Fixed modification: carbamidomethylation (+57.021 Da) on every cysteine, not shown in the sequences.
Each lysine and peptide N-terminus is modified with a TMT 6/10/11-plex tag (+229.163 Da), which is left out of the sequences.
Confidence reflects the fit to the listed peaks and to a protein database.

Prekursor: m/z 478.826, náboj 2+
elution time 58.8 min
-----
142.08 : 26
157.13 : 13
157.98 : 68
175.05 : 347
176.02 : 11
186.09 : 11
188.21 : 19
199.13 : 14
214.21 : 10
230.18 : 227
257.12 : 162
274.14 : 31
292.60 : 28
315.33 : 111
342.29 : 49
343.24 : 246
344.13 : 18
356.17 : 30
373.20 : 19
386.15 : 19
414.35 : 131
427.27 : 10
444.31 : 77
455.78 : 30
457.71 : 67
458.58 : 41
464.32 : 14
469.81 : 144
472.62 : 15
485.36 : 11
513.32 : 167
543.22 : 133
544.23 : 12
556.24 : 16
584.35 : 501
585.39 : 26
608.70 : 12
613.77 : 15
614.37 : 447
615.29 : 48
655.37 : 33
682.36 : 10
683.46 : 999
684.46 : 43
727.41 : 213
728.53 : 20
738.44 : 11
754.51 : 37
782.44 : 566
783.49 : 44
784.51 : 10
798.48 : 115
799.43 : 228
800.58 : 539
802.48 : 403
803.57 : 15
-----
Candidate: LAVAVVR, probability 99%
PTMs: only the fixed ones | Elemental formula: C41[13C]4H82N11[15N]O10 | Calculated monoisotopic mass: 955.6381 Da | Backbone bonds with an ion: 6 of 6 | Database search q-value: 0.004 | From protein: Lactotransferrin (LTF, P02788) | Location: 455-461
Assigned peaks:
m/z 683.46: b5
m/z 782.44: b6
m/z 584.35: b4
m/z 614.37: y6
m/z 175.05: y1
m/z 343.24: b1
m/z 513.32: b3
m/z 257.12: y2-17
m/z 469.81: parent-18^2
m/z 543.22: y5
m/z 414.35: b2
m/z 315.33: a1
m/z 444.31: y4
m/z 157.98: y1-17
m/z 615.29: y6 M+1
m/z 783.49: b6 M+1
m/z 684.46: b5 M+1
m/z 754.51: a6
m/z 655.37: a5
m/z 274.14: y2
m/z 356.17: y3-17
m/z 585.39: b4 M+1
m/z 544.23: y5 M+1

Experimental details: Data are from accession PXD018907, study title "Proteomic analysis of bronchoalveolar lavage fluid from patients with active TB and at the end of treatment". Species: Homo sapiens. Digestion: trypsin. Precursors were fragmented using CID; instrument: Orbitrap Fusion Lumos. Fragment m/z values are accurate only to about 0.5.